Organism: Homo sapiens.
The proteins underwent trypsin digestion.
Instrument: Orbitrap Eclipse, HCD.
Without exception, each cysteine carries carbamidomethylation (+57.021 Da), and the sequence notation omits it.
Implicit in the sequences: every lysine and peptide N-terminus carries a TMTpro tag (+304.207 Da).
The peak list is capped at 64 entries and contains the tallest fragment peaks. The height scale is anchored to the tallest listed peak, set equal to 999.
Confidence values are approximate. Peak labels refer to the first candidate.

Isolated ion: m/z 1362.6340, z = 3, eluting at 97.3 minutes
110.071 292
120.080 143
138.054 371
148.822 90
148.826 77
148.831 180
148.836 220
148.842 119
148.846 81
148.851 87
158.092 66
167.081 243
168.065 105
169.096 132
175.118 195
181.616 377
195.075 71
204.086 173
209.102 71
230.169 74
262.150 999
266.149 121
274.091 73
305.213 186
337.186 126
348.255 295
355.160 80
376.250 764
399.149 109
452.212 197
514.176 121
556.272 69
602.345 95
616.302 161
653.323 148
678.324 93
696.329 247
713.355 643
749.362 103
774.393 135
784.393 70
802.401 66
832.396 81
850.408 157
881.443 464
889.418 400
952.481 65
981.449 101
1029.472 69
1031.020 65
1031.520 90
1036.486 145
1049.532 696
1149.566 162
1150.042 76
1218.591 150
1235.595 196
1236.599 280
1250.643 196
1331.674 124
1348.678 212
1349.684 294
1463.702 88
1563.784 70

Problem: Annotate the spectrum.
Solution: 262.150 y2, 376.250 b1, 1049.532 y11, 713.355 y7, 881.443 y9, 889.418 b6, 348.255 a1, 1349.684 b10, 110.071 immonium H, 1236.599 b9, 696.329 y7-17, 1348.678 y14, 452.212 internal PPAAD, 1235.595 y13, 175.118 y1, 305.213 intact tag, 1149.566 b8, 616.302 y6, 1218.591 b9-18, 1036.486 b7, 120.080 immonium F, 774.393 b5, 169.096 internal PA, 337.186 internal PAPA, 1331.674 b10-18, 266.149 internal PAP, 514.176 internal PEGDD, 399.149 internal PEGD, 602.345 b3, 1031.520 y11-18, 1463.702 y15, 355.160 internal GEPA, 209.102 internal HA, 784.393 y8, 158.092 y1-17, 952.481 y10, 1031.020 y21(2+)

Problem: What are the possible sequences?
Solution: APEGDDFLSLHAES[+79.9663]DGEGALQVDLGEPAPAPPAADSR (confident, 98%)

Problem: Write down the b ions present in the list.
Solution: b1, b3, b5, b6, b7, b8, b9 and b10.